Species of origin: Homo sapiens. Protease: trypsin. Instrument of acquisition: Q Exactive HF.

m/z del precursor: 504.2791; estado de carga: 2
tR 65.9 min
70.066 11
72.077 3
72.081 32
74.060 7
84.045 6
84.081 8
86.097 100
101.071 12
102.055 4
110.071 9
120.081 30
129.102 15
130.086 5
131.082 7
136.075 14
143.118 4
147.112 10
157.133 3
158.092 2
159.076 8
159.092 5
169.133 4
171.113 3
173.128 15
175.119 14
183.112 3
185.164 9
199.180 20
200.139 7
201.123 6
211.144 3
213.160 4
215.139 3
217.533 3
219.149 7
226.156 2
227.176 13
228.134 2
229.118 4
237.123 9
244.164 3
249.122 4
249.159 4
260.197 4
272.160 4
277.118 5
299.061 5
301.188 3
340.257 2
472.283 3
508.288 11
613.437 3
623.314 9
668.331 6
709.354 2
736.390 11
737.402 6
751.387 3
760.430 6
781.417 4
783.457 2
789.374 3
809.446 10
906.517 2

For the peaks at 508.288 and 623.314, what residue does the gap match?
Observed difference: 115.026. Matching residue: aspartate (D). Residue mass: 115.027.

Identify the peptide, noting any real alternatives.
TGIIDYGIR
Confidence: 99%

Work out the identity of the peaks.
74.060 a1, 86.097 immonium L/I, 131.082 a2, 136.075 immonium Y, 158.092 y1-NH3, 159.076 b2, 175.119 y1, 244.164 a3, 272.160 b3, 508.288 y4, 623.314 y5

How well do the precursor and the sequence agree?
The error is -1.1 ppm relative to the theoretical m/z of 504.2796.